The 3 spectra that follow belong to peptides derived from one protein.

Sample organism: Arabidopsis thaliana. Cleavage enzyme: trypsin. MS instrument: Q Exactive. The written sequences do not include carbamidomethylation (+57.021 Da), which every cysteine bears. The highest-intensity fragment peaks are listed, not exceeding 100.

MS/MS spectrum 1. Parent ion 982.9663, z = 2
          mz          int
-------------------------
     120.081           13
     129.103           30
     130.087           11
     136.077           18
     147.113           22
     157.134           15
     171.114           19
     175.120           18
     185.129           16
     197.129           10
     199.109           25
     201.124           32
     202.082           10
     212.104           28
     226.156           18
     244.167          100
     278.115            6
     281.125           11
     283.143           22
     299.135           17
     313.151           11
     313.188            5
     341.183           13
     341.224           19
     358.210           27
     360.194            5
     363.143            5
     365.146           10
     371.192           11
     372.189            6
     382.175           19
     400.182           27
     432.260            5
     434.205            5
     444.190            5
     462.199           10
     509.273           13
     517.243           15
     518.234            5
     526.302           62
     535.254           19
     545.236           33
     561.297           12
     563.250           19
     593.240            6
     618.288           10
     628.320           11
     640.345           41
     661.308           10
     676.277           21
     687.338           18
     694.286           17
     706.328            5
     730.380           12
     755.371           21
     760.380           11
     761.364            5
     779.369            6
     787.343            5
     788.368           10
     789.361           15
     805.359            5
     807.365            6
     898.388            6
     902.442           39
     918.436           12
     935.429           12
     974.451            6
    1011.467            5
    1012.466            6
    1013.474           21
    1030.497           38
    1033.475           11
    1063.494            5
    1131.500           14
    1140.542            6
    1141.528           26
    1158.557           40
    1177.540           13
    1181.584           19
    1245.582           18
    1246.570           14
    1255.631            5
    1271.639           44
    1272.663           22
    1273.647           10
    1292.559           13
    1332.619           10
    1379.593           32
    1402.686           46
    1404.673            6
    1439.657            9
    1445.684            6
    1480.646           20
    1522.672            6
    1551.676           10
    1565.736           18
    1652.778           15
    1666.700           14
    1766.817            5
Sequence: TPNSYMLQQFDNPANPK [99%]
Annotated peaks: 120.081: imm(F), 129.103: y1-H2O, 130.087: y1-NH3, 136.077: imm(Y), 147.113: y1, 171.114: a2, 199.109: b2, 202.082: internal NS, 212.104: internal PN, 226.156: y2-H2O, 244.167: y2, 281.125: internal PNS-H2O, 283.143: internal NPA, 299.135: internal PNS, 313.151: b3, 341.183: y3-NH3, 358.210: y3, 365.146: internal NSY, 372.189: a4, 382.175: b4-H2O, 400.182: b4, 462.199: internal PNSY, 509.273: y5-NH3, 526.302: y5, 535.254: a5, 545.236: b5-H2O, 563.250: b5, 593.240: internal PNSYM, 640.345: y6, 676.277: b6-H2O, 694.286: b6, 706.328: internal PNSYML, 755.371: y7, 789.361: b7-H2O, 807.365: b7, 902.442: y8, 935.429: b8, 974.451: precursor-NH3^2+, 1013.474: y9-NH3, 1030.497: y9, 1063.494: b9, 1140.542: y10-H2O, 1141.528: y10-NH3, 1158.557: y10, 1271.639: y11, 1402.686: y12, 1565.736: y13, 1652.778: y14, 1766.817: y15

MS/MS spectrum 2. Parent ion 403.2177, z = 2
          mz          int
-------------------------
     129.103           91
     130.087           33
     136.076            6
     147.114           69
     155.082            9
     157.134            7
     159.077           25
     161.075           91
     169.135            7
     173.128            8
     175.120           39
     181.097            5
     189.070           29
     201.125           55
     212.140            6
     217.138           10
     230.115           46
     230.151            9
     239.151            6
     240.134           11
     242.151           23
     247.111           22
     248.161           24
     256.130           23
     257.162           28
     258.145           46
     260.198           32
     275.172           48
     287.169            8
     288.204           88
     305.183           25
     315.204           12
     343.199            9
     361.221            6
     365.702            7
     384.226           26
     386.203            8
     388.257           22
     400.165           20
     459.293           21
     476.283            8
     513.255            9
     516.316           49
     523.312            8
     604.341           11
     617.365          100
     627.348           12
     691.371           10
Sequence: GMTGAIQK [99%]
Annotated peaks: 129.103: y1-H2O, 130.087: y1-NH3, 147.114: y1, 159.077: internal TG, 161.075: a2, 189.070: b2, 230.115: internal TGA, 230.151: y4^2+, 242.151: internal IQ, 257.162: y2-H2O, 258.145: y2-NH3, 275.172: y2, 343.199: internal TGAI, 365.702: y7-H2O^2+, 388.257: y3, 400.165: b5-H2O, 459.293: y4, 513.255: b6-H2O, 516.316: y5, 617.365: y6

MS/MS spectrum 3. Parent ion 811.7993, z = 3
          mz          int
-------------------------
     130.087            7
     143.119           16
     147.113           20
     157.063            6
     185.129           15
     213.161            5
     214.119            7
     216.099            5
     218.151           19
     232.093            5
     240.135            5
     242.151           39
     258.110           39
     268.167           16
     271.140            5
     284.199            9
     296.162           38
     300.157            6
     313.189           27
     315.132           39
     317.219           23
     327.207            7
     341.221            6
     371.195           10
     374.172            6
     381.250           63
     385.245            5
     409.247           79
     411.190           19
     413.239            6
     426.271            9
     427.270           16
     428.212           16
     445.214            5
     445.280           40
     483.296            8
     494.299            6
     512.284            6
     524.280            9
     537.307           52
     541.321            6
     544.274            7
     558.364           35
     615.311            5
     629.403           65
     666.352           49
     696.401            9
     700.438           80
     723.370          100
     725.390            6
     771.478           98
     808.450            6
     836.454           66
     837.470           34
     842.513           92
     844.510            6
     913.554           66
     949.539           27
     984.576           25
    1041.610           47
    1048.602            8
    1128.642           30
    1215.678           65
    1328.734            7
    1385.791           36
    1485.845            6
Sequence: [Gln->pyro-Glu]-QLALQEGLLVGISSGAAAAAAIQVAK [99%]
Annotated peaks: 130.087: y1-NH3, 147.113: y1, 185.129: internal LA, 213.161: internal LV, 214.119: internal AAA, 216.099: internal SGA, 218.151: y2, 232.093: internal SSG, 242.151: internal LQ, 258.110: internal QE, 268.167: a3, 271.140: internal GAAA, 284.199: internal GLL, 296.162: b3, 300.157: internal EGL, 313.189: internal ALQ, 315.132: internal QEG, 317.219: y3, 327.207: internal AAAI, 341.221: internal IQV, 371.195: internal LQE, 381.250: a4, 409.247: b4, 413.239: internal EGLL, 426.271: internal LALQ, 427.270: y4-H2O, 445.280: y4, 537.307: b5, 558.364: y5, 629.403: y6, 666.352: b6, 700.438: y7, 723.370: b7, 771.478: y8, 836.454: b8, 842.513: y9, 913.554: y10, 949.539: b9, 984.576: y11, 1041.610: y12, 1048.602: b10, 1128.642: y13, 1215.678: y14, 1385.791: y16

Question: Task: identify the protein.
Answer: Cysteine synthase, chloroplastic/chromoplastic (OASB, P47999).

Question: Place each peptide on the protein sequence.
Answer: GMTGAIQK (194-201), TPNSYMLQQFDNPANPK (209-225), QLALQEGLLVGISSGAAAAAAIQVAK (327-352).

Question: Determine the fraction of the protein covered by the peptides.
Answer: 51 of 392 residues (13%).